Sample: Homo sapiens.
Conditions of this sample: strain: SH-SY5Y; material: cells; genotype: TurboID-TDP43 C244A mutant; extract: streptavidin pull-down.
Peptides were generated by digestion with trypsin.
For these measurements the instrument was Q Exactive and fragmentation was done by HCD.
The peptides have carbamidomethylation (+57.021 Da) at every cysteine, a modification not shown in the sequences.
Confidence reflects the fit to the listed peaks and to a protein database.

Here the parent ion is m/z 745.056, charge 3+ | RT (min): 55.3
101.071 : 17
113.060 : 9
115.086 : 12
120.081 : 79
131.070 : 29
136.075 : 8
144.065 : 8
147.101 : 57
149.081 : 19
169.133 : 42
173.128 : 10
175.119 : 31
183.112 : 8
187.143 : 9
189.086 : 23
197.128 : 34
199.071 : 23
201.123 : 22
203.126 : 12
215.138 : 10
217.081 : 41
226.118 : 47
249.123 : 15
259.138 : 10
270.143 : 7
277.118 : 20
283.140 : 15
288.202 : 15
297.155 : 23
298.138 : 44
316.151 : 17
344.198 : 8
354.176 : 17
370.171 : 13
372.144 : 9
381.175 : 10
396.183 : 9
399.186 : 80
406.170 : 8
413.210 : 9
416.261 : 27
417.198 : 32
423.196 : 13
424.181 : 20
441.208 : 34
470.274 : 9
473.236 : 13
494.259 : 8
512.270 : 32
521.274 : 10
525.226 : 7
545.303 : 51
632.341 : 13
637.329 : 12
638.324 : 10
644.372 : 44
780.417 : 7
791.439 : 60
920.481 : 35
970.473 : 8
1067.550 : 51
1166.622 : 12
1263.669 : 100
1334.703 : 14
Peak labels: 1263.669 is y10 | 399.186 is b4-H2O | 120.081 is Imm-F | 791.439 is y6 | 545.303 is y4 | 226.118 is int. PQ | 644.372 is y5 | 298.138 is b3-H2O | 169.133 is int. PV-CO | 217.081 is b2 | 920.481 is y7 | 197.128 is int. PV | 417.198 is b4 | 512.270 is b5-H2O | 175.119 is y1 | 416.261 is y3 | 199.071 is b2-H2O | 297.155 is int. PQA | 189.086 is a2 | 201.123 is int. TV | 277.118 is int. FE | 354.176 is int. GPQA | 101.071 is Imm-Q | 316.151 is b3 | 249.123 is int. FE-CO | 283.140 is int. GPQ | 288.202 is y2 | 1334.703 is y11 | 370.171 is int. SGPQ | 632.341 is y10 2+ | 473.236 is int. PVFE | 173.128 is int. TV-CO | 215.138 is int. TI | 187.143 is int. TI-CO | 970.473 is b10 | 344.198 is int. PVF | 183.112 is int. TV-H2O | 780.417 is y13 2+
Interpretation: DTVTISGPQAPVFEFVEQLR
Certainty: 99%
Modified residues: none; Molecular formula: C101H157N25O32; Monoisotopic mass: 2232.1426 Da; Protein match: Fatty acid synthase (FASN, P49327)